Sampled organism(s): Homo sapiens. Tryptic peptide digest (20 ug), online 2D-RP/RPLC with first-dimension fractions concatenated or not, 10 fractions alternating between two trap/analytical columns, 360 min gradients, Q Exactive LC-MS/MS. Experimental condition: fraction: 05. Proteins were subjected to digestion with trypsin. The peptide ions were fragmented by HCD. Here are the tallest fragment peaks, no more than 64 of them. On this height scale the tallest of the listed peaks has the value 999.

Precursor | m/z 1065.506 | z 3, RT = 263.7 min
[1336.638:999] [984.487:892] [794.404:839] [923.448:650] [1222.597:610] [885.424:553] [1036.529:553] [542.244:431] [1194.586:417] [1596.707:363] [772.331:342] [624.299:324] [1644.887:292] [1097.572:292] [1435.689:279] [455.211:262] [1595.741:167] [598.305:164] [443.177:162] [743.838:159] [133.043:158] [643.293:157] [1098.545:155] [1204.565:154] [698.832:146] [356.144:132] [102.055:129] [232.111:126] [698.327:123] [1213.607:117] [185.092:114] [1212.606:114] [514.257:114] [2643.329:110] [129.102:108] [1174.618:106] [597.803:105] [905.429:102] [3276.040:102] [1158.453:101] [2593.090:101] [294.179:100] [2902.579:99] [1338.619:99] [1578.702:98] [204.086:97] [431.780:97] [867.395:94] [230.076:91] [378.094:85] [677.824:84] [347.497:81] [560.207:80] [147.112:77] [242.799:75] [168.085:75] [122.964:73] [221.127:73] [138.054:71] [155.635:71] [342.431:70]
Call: SPEEVTELVLDNC(cam)LC(cam)VNGEIEGLNDTFK
Confidence: firm, 99%
Close rivals: none close
Formula: C135H216N34O51S2 | Explained intensity: 71% | Cleavages seen: 19 of 27 | Species: Homo sapiens
Ion assignments:
[1336.638:999] [y12] [984.487:892] [b9] [794.404:839] [y7] [923.448:650] [y8] [1222.597:610] [y11] [885.424:553] [b8] [1036.529:553] [y9] [542.244:431] [b5] [1194.586:417] [b11-18] [1596.707:363] [?] [772.331:342] [b7] [624.299:324] [y5] [1644.887:292] [?] [1097.572:292] [b10] [1435.689:279] [y13] [455.211:262] [internal-PEEV] [1595.741:167] [y14] [598.305:164] [?] [443.177:162] [b4] [743.838:159] [?] [133.043:158] [Imm-C(cam)] [643.293:157] [b6] [1098.545:155] [?] [1204.565:154] [?] [698.832:146] [?] [356.144:132] [internal-PEE] [102.055:129] [Imm-E] [232.111:126] [?] [698.327:123] [?] [1213.607:117] [b11+i] [185.092:114] [b2] [1212.606:114] [b11] [514.257:114] [?] [2643.329:110] [?] [129.102:108] [y1-18] [1174.618:106] [?] [597.803:105] [?] [905.429:102] [y8-18] [3276.040:102] [?] [1158.453:101] [?] [2593.090:101] [?] [294.179:100] [y2] [2902.579:99] [?] [1338.619:99] [?] [1578.702:98] [y14-17] [204.086:97] [?] [431.780:97] [?] [867.395:94] [?] [230.076:91] [internal-DN] [378.094:85] [?] [677.824:84] [?] [347.497:81] [?] [560.207:80] [?] [147.112:77] [y1] [242.799:75] [?] [168.085:75] [?] [122.964:73] [?] [221.127:73] [?] [138.054:71] [?] [155.635:71] [?] [342.431:70] [?]